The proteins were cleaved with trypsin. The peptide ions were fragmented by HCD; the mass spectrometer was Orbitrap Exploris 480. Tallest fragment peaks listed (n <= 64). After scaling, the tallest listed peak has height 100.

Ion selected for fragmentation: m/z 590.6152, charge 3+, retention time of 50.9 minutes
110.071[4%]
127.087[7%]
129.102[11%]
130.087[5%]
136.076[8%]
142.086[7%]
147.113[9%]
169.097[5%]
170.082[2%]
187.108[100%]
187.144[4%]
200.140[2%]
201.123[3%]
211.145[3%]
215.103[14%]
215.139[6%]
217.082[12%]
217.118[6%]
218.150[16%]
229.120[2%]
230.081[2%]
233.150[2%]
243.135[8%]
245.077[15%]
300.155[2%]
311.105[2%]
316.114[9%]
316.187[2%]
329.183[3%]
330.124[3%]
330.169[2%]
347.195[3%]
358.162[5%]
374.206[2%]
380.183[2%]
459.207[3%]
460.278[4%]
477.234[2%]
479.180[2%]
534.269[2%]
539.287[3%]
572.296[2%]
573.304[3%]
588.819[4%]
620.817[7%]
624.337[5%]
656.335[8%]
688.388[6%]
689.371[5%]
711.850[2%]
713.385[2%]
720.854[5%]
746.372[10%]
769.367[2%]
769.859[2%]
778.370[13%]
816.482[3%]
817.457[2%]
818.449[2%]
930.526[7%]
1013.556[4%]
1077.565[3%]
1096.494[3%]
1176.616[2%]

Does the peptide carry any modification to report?
Yes. To report: oxidation on M7.

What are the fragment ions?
{"129.102": "y1-18", "130.087": "y1-17", "136.076": "immonium Y", "147.113": "y1", "187.108": "a2", "200.140": "y2-18", "201.123": "y2-17", "215.103": "b2", "215.139": "int(EL-28)", "217.082": "int(DE-28)", "218.150": "y2", "229.120": "int(VE)", "243.135": "int(EL)", "245.077": "int(DE)", "311.105": "int(YM[+15.9949])", "316.114": "int(DEA)", "329.183": "y3-18", "330.169": "y3-17", "347.195": "y3", "460.278": "y4", "479.180": "int(DEAY)", "539.287": "y9^2", "572.296": "y5-17", "588.819": "y10-64^2", "620.817": "y10^2", "624.337": "y11-64^2", "656.335": "y11^2", "688.388": "y6", "711.850": "y12-18^2", "720.854": "y12^2", "746.372": "y13-64^2", "769.367": "y13-18^2", "769.859": "y13-17^2", "778.370": "y13^2", "816.482": "y7", "930.526": "y8", "1077.565": "y9"}

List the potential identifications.
DVDEAYM[+15.9949]NKVELEAK
Chance of being right: 99%